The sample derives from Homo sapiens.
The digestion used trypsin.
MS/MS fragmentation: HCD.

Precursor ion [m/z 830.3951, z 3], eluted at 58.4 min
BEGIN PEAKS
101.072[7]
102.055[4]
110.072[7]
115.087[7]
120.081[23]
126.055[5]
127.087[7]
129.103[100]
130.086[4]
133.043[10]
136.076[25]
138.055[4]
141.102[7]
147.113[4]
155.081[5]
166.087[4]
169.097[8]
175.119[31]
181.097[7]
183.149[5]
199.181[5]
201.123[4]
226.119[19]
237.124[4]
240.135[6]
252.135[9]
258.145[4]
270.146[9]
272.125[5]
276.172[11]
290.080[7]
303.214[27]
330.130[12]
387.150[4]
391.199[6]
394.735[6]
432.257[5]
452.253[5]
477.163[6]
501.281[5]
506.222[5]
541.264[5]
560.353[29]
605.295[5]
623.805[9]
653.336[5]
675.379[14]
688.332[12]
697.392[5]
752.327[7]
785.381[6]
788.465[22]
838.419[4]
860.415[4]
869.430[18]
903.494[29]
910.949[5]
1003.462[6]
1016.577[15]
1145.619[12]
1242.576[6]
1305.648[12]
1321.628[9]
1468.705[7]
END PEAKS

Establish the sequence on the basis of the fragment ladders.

The neutral mass of the precursor (m/z 830.3951, 3+) is 2488.163 Da.

y-ion ladder, read starting at the C-terminus, from H2O plus a proton (19.018):
y1 175.119: +156.101 = R
y2 303.214: +128.095 = K
y3 432.257: +129.043 = E
y4 560.353: +128.096 = K
y5 675.379: +115.026 = D
y6 788.465: +113.086 = L/I
y7 903.494: +115.029 = D
y8 1016.577: +113.083 = L/I
y9 1145.619: +129.042 = E
y10 1305.648: +160.029 = C(+57.02)
y11 1468.705: +163.057 = Y
From the last y ion to the intact peptide (MH+): 1020.47 = a gap, not read here

Starting from a proton (1.007), the b series reads from the N-terminus:
b2 276.172: +275.165 = tentatively F + K, order unknown
b3 391.199: +115.027 = D
b4 506.222: +115.023 = D
b5 605.295: +99.073 = V
b6 752.327: +147.032 = M(+15.99)

The complement of y 1468.705 lies 269.15 from b 752.327: a gap, not read here

From these steps alone: [gap 275.165]DDVM(+15.99)[gap 269.15]YC(+57.02)ELDLDKEKR. L stands for leucine or isoleucine, which have the same mass.

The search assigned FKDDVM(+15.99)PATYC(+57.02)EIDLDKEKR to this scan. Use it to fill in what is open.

FK weighs 275.163, for the gap of 275.165.
PAT weighs 269.138, for the gap of 269.15.
Calculated mass 2488.161 Da; observed 2488.163 Da.

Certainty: very strong, 98%
Annotation: 175.12 -> y1 | 560.35 -> y4 | 903.49 -> y7 | 303.21 -> y2 | 136.08 -> immonium Y | 120.08 -> immonium F | 788.47 -> y6 | 869.43 -> y14++ | 1016.58 -> y8 | 675.38 -> y5 | 1145.62 -> y9 | 688.33 -> b6-CH4SO | 1305.65 -> y10 | 330.13 -> internal DDV | 276.17 -> b2 | 133.04 -> immonium C(cam) | 270.15 -> internal PAT | 252.14 -> internal PAT-H2O | 169.10 -> internal PA | 752.33 -> b6 | 290.08 -> internal C(+57.02)E | 141.10 -> internal PA-CO | 1468.71 -> y11 | 1003.46 -> b9-H2O | 391.20 -> b3 | 477.16 -> internal DDVM(+15.99) | 785.38 -> y12++ | 240.14 -> internal KE-H2O | 394.74 -> y6++ | 452.25 -> y7++ | 432.26 -> y3 | 605.30 -> b5 | 506.22 -> b4 | 258.15 -> internal KE | 102.06 -> immonium E | 860.42 -> y14-H2O++